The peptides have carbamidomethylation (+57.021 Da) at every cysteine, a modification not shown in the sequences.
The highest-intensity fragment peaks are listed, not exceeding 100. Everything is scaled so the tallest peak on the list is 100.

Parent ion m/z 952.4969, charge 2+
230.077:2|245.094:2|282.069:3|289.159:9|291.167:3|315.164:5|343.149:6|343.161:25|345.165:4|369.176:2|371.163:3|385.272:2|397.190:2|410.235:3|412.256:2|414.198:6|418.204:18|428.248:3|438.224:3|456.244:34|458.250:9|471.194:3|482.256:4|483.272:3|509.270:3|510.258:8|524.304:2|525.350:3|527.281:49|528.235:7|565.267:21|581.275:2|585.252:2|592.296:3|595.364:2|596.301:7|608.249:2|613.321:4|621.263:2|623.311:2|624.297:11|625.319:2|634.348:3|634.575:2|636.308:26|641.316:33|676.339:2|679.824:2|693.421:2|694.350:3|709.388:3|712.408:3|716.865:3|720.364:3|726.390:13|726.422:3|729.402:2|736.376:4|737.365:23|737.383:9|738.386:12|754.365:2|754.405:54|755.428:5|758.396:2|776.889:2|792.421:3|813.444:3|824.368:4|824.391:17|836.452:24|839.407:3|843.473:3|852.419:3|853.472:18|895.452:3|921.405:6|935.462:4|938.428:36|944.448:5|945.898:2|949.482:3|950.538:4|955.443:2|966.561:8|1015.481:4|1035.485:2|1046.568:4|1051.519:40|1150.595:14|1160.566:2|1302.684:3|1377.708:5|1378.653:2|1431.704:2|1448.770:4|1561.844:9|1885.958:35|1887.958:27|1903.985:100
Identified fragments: 289.159 y2 +NR; 418.204 y3 +E; 565.267 y4 +F; 636.308 y5 +A; 737.365 y6 +T; 824.391 y7 +S; 938.428 y8 +N; 1051.519 y9 +L; 1150.595 y10 +V; 1377.708 y12 +NI; 1448.770 y13 +A; 1561.844 y14 +L; 230.077 b2 +ND; 343.161 b3 +L; 456.244 b4 +L; 527.281 b5 +A; 641.316 b6 +N; 754.405 b7 +I; 853.472 b8 +V; 966.561 b9 +L; 921.405 y8-NH3; 1431.704 y13-NH3; 509.270 b5-H2O; 510.258 b5-NH3; 623.311 b6-H2O; 624.297 b6-NH3; 737.383 b7-NH3; 836.452 b8-NH3; 315.164 a3; 428.248 a4; 1903.985 precursor; 412.256 internal LLAN
Interpretation: NDLLANIVLNSTAFENR
Estimated confidence: 0.99
Other possibilities: none
Mods: none
Precursor error: -0.4 ppm
Matched intensity: 68%
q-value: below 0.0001
Protein match: Calcium-transporting ATPase 2 (PMC1, P38929)
Organism: Saccharomyces cerevisiae
Observed mass: 1902.979 Da
Residues the ladder does not order: N1-D2, N16-R17

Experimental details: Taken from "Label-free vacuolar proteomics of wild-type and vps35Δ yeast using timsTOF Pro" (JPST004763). The sample material stems from Saccharomyces cerevisiae. Isolated vacuoles digested with the iST kit; label-free DDA-PASEF on a timsTOF Pro; searched against UniProt yeast with PEAKS Studio X at 1% FDR. Recorded for this sample: strain: BY4741; material: isolated vacuoles; genotype: vps35 deletion; time: stationary phase. The proteins had been digested by trypsin. The experiment used timsTOF Pro as its mass spectrometer.